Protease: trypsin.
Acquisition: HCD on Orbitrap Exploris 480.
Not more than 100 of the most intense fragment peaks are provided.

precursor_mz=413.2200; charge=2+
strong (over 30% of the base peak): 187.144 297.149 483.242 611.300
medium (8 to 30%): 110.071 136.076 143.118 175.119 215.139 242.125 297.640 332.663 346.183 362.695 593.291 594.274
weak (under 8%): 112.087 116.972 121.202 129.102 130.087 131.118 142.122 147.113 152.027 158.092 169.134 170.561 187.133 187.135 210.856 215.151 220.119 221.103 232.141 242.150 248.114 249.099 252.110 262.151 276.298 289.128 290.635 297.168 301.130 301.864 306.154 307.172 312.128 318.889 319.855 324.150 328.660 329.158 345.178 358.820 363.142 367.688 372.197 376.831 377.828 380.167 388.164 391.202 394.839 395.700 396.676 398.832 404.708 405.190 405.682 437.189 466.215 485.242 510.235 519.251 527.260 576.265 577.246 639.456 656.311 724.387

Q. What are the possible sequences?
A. TLQHNGR [99%]

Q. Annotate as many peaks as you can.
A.
- Imm-H, 110.071
- Imm-R-NH3, 112.087
- y1-NH3, 158.092
- y1, 175.119
- a2, 187.144
- b2, 215.139
- y2, 232.141
- y4++, 242.125
- internal-LQ, 242.150
- internal-HN, 252.110
- y5-NH3++, 297.640
- y5++, 306.154
- y3-NH3, 329.158
- y3, 346.183
- y6++, 362.695
- internal-QHN, 380.167
- p-NH3++, 404.708
- internal-QHNG, 437.189
- y4-NH3, 466.215
- y4, 483.242
- y5-NH3, 594.274
- y5, 611.300
- y6, 724.387

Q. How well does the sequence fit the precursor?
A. With a calculated m/z of 413.2199, the error comes to +0.2 ppm.

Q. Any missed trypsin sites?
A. It has none.